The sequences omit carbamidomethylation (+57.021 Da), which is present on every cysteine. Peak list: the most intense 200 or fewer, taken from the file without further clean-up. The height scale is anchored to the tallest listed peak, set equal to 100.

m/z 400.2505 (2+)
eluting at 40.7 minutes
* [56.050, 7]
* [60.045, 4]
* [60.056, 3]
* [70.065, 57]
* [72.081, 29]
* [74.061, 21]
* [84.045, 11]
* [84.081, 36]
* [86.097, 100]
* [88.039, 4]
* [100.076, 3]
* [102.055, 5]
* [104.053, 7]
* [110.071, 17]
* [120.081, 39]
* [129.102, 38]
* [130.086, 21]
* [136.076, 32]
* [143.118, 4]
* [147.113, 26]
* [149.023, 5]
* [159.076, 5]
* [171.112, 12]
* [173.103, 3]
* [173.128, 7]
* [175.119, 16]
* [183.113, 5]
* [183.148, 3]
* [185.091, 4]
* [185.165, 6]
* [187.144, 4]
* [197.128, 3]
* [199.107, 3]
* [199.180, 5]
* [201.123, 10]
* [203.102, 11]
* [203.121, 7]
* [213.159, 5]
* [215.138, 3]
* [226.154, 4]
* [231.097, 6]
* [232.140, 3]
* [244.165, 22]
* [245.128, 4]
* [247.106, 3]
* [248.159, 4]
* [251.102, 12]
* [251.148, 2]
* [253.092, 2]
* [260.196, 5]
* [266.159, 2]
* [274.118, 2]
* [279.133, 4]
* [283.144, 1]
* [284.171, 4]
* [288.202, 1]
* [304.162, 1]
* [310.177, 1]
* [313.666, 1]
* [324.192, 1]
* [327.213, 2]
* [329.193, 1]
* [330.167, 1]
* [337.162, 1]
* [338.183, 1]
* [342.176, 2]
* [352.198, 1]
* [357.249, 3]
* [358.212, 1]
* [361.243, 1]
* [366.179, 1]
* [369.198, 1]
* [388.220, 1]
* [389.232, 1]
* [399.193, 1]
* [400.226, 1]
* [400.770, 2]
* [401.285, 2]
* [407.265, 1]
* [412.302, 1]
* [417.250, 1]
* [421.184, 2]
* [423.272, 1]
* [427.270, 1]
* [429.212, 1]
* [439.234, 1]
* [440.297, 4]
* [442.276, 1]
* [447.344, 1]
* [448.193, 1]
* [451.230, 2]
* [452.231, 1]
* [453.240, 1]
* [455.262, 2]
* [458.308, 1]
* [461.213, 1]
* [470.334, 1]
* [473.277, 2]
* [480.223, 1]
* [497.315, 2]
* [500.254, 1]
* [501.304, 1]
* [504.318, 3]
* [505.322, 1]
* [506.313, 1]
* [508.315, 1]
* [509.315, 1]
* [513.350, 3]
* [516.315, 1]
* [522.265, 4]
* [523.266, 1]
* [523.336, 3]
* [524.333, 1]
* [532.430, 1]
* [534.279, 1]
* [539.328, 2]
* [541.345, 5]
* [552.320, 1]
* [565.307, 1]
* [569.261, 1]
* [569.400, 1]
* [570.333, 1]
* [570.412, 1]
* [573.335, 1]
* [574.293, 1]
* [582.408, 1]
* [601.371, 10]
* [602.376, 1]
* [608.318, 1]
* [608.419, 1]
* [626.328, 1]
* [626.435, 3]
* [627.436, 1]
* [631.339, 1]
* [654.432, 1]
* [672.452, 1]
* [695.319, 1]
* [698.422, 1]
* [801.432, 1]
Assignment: TEVLLPK (prob. 0.98)
PTMs: none
Molecular formula: C37H66N8O11
Calculated mass: 798.4851 Da
Explained intensity: 53%
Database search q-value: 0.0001
Measured neutral mass: 798.486 Da
Explained peaks: 70.065 imm P, 72.081 imm V, 74.061 a1, 84.045 imm E-H2O, 84.081 imm K-NH3, 86.097 imm L/I, 102.055 imm E, 129.102 y1-H2O, 130.086 y1-NH3, 147.113 y1, 185.165 internal VL-CO, 203.102 a2, 213.159 internal VL, 226.154 y2-H2O, 231.097 b2, 244.165 y2, 330.167 b3, 357.249 y3, 470.334 y4, 569.400 y5

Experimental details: Source organism: Schistosoma mansoni. Digestion was done with trypsin.